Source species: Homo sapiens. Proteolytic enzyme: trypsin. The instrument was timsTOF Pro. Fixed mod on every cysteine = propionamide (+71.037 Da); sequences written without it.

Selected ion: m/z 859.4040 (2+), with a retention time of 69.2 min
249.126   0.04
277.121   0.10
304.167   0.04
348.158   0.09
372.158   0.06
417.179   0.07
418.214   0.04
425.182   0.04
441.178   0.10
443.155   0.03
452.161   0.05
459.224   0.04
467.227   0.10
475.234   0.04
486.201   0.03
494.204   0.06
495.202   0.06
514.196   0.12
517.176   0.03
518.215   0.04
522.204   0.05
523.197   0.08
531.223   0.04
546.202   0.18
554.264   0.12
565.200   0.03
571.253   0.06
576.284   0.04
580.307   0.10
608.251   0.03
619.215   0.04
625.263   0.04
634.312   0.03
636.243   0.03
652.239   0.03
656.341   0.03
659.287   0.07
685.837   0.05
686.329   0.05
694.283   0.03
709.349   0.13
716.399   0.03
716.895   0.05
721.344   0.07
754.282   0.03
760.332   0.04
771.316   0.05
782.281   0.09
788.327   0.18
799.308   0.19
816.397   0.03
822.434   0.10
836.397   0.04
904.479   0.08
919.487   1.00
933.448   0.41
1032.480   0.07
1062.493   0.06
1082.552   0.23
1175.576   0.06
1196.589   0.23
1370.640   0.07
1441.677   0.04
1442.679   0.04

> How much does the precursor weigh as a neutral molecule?
Neutral mass = 2 × (m/z − 1.00728) = 1716.793 Da.

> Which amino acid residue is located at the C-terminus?
Arginine, R.

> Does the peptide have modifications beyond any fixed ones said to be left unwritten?
No.

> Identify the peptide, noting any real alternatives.
FEACNYPLELYER
Confidence: secure
Runners-up: n/a

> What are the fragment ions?
249.126 [a2], 277.121 [b2], 304.167 [y2], 348.158 [b3], 452.161 [internal CNY], 467.227 [y3], 494.204 [a4], 522.204 [b4], 523.197 [internal ACNY], 580.307 [y4], 608.251 [a5], 619.215 [b5-NH3], 636.243 [b5], 709.349 [y5], 721.344 [y11++], 771.316 [a6], 782.281 [b6-NH3], 799.308 [b6], 822.434 [y6], 919.487 [y7], 1082.552 [y8], 1196.589 [y9], 1370.640 [y10], 1441.677 [y11], 1442.679 [y11 M+1]

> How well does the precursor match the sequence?
Calculated m/z 859.3982 implies an error of +6.8 ppm.

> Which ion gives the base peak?
The ion y7 accounts for m/z 919.487: the last 7 residues (PLELYER), charge 1+.